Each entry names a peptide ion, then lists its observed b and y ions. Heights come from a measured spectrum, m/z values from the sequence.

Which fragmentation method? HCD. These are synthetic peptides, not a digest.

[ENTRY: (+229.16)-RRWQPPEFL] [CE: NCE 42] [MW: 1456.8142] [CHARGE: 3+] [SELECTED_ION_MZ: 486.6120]
m/z | height % | annotation
--- | --- | ---
856.510 | 4 | b4
728.452 | 3 | b3
590.333 | 100 | b7++
542.372 | 8 | b2
525.812 | 35 | b6++
428.759 | 42 | b4++
386.271 | 10 | b1
364.730 | 17 | b3++
279.170 | 18 | y2
271.690 | 9 | b2++
132.102 | 60 | y1

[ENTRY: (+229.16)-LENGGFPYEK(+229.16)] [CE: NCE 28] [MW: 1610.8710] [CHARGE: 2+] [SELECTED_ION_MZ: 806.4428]
m/z | height % | annotation
--- | --- | ---
1269.631 | 29 | y9
1236.610 | 35 | b9
1140.589 | 32 | y8
1107.567 | 13 | b8
1026.546 | 20 | y7
969.524 | 11 | y6
912.503 | 13 | y5
847.451 | 81 | b6
765.434 | 100 | y4
700.383 | 20 | b5
668.382 | 6 | y3
643.361 | 13 | b4
586.340 | 22 | b3
505.318 | 15 | y2
472.297 | 37 | b2
376.276 | 50 | y1
343.254 | 28 | b1

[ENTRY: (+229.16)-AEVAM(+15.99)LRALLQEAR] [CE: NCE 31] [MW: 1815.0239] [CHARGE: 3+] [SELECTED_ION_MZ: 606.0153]
m/z | height % | annotation
--- | --- | ---
821.463 | 12 | b13++
785.945 | 75 | b12++
600.355 | 25 | b4
246.156 | 100 | y2
175.119 | 25 | y1

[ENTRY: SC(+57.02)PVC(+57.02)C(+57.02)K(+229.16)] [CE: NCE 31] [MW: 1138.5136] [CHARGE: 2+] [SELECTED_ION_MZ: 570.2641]
m/z | height % | annotation
--- | --- | ---
892.458 | 55 | y5
795.405 | 9 | y4
696.337 | 55 | y3
536.306 | 21 | y2
526.748 | 3 | y6++
446.733 | 100 | y5++
444.191 | 2 | b4
398.206 | 5 | y4++
376.276 | 7 | y1
345.123 | 1 | b3
248.070 | 20 | b2

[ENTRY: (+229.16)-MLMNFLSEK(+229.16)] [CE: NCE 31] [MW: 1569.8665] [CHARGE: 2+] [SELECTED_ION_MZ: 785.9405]
m/z | height % | annotation
--- | --- | ---
1210.670 | 66 | y8
1195.605 | 32 | b8
1097.586 | 78 | y7
1066.563 | 24 | b7
979.531 | 57 | b6
966.546 | 74 | y6
866.447 | 67 | b5
852.503 | 55 | y5
719.378 | 64 | b4
705.434 | 72 | y4
605.335 | 65 | b3
592.350 | 88 | y3
505.318 | 31 | y2
474.295 | 93 | b2
376.276 | 72 | y1
361.211 | 100 | b1

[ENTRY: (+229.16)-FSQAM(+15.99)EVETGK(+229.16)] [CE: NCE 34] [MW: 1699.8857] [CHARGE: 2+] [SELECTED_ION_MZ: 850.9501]
m/z | height % | annotation
--- | --- | ---
1324.662 | 7 | y10
1268.603 | 3 | b9
1237.630 | 2 | y9
1167.555 | 6 | b8
1109.571 | 4 | y8
1038.534 | 10 | y7
939.444 | 11 | b6
891.498 | 29 | y6
762.456 | 44 | y5
663.387 | 100 | y4
592.329 | 63 | b3
534.345 | 77 | y3
464.271 | 47 | b2
433.297 | 67 | y2
377.239 | 83 | b1
376.276 | 32 | y1

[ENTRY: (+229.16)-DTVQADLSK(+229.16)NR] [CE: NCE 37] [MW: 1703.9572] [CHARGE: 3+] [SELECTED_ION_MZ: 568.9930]
m/z | height % | annotation
--- | --- | ---
1259.727 | 3 | y9
1160.658 | 8 | y8
1032.600 | 10 | y7
972.520 | 5 | b7
961.563 | 6 | y6
859.436 | 67 | b6
846.536 | 7 | y5
765.930 | 24 | b10++
744.409 | 11 | b5
733.452 | 5 | y4
708.909 | 3 | b9++
680.891 | 19 | y10++
673.372 | 20 | b4
630.367 | 8 | y9++
580.833 | 6 | y8++
545.313 | 32 | b3
516.804 | 3 | y7++
481.285 | 3 | y6++
446.245 | 20 | b2
423.772 | 100 | y5++
367.230 | 2 | y4++
345.197 | 15 | b1
289.162 | 2 | y2
175.119 | 21 | y1

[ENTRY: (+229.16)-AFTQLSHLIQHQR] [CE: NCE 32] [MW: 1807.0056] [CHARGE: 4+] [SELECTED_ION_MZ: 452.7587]
m/z | height % | annotation
--- | --- | ---
1018.554 | 7 | y8
931.522 | 5 | y7
877.498 | 12 | b6
794.463 | 72 | y6
790.466 | 7 | b5
684.896 | 7 | b10++
681.379 | 77 | y5
677.382 | 60 | b4
630.352 | 10 | y10++
620.866 | 7 | b9++
568.295 | 53 | y4
566.323 | 49 | y9++
564.324 | 15 | b8++
549.323 | 65 | b3
509.781 | 63 | y8++
507.782 | 14 | b7++
466.265 | 63 | y7++
448.276 | 100 | b2
440.236 | 51 | y3
397.735 | 13 | y6++
377.884 | 4 | y9+++
341.193 | 5 | y5++
340.190 | 12 | y8+++
311.179 | 14 | y7+++
303.178 | 34 | y2
301.207 | 76 | b1
220.622 | 13 | y3++
175.119 | 35 | y1

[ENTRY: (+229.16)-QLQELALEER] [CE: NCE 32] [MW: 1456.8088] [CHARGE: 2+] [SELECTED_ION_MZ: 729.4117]
m/z | height % | annotation
--- | --- | ---
1283.704 | 26 | b9
1154.662 | 47 | b8
1100.595 | 61 | y9
1025.619 | 36 | b7
987.511 | 33 | y8
912.535 | 76 | b6
859.452 | 18 | y7
841.498 | 47 | b5
730.409 | 37 | y6
728.414 | 71 | b4
617.325 | 14 | y5
599.371 | 27 | b3
546.288 | 8 | y4
471.313 | 33 | b2
433.204 | 7 | y3
358.229 | 75 | b1
304.162 | 100 | y2
175.119 | 78 | y1

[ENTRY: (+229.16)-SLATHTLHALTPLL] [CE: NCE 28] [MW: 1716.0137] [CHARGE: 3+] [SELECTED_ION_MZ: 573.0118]
m/z | height % | annotation
--- | --- | ---
953.562 | 4 | b7
793.467 | 50 | b13++
736.925 | 6 | b12++
688.398 | 100 | b11++
637.875 | 51 | b10++
602.371 | 3 | b4
581.333 | 51 | b9++
545.814 | 27 | b8++
477.285 | 20 | b7++
443.286 | 4 | y4
420.742 | 4 | b6++
370.219 | 1 | b5++
342.239 | 49 | y3
245.186 | 6 | y2
132.102 | 24 | y1